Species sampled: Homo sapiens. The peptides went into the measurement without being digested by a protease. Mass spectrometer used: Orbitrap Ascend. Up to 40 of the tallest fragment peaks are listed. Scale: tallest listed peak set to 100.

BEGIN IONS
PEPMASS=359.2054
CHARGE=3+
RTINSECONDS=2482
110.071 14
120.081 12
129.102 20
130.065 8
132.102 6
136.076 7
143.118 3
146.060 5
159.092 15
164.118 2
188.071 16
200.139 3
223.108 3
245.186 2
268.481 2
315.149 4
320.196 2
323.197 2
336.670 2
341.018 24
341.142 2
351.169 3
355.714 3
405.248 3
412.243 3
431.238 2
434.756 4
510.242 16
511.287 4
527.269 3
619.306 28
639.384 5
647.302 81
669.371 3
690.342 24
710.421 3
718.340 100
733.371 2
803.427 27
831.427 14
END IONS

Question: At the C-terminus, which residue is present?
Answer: Leucine or isoleucine (L/I).

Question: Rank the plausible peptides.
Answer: TRHDHAILL (0.99)

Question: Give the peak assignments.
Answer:
y1 +L	132.102
y2 +L	245.186
b4	510.242
b5 +H	647.302
b6 +A	718.340
b7 +I	831.427
b5-H2O 2+	315.149
a5	619.306
a6	690.342
a7	803.427
imm H	110.071

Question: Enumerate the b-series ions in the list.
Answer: b4, b5, b6 and b7.